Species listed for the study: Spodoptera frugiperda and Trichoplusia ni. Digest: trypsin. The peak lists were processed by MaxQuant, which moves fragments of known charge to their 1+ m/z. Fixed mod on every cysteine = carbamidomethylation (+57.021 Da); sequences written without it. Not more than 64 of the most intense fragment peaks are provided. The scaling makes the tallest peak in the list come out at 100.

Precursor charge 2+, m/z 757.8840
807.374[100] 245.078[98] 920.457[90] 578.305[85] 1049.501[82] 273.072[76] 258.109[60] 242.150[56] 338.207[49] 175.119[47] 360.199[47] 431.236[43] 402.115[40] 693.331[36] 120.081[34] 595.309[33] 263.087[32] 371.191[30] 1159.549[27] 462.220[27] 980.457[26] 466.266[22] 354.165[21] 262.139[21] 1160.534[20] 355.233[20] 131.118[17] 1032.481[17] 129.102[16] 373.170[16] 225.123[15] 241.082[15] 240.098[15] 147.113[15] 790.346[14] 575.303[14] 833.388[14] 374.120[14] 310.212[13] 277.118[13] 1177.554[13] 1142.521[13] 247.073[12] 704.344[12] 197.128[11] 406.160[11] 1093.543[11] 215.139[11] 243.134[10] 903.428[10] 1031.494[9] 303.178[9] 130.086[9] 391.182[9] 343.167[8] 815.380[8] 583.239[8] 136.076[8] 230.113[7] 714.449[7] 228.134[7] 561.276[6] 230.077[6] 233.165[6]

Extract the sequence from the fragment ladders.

With a charge of 2+, the precursor at m/z 757.8840 amounts to 1513.753 Da as a neutral molecule.

The y ladder begins at 19.018 (water plus a proton) and is read from the C-terminus:
y1 175.119: +156.101 = R
y2 303.178: +128.059 = Q
y3 360.199: +57.021 = G
y4 431.236: +71.037 = A
y5 578.305: +147.069 = F
y6 693.331: +115.026 = D
y7 807.374: +114.043 = N
y8 920.457: +113.083 = L/I
y9 1049.501: +129.044 = E
y10 1177.554: +128.053 = Q
How far from the last y ion to MH+? 337.21 = an unassigned stretch

Stepping through the b ions from the N-terminus, beginning from a proton (1.007):
b(n) 225.123: +224.116 = an unassigned stretch
b(n) 338.207: +113.084 = L/I
b(n) 466.266: +128.059 = Q
b(n) 595.309: +129.043 = E

From these steps alone: (224.116 Da)LQELNDFAGQR. Any L could be I.

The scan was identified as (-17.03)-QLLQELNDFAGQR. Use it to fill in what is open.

- (-17.03)-QL: calculated 224.116, observed 224.116
The peptide's calculated mass is 1513.753 Da.

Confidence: high
Fragment assignments: 120.081 (Imm-F) | 175.119 (y1) | 197.128 (a2) | 215.139 (internal EL-28) | 225.123 (b2) | 228.134 (internal LN) | 230.077 (internal ND) | 230.113 (internal QE-28) | 240.098 (internal QE-18) | 242.150 (internal LQ) | 243.134 (internal EL) | 258.109 (internal QE) | 303.178 (y2) | 310.212 (a3) | 338.207 (b3) | 355.233 (internal LLQ) | 360.199 (y3) | 371.191 (internal LQE) | 431.236 (y4) | 466.266 (b4) | 561.276 (y5-17) | 578.305 (y5) | 595.309 (b5) | 693.331 (y6) | 790.346 (y7-17) | 807.374 (y7) | 903.428 (y8-17) | 920.457 (y8) | 1031.494 (y9-18) | 1032.481 (y9-17) | 1049.501 (y9) | 1159.549 (y10-18) | 1160.534 (y10-17) | 1177.554 (y10)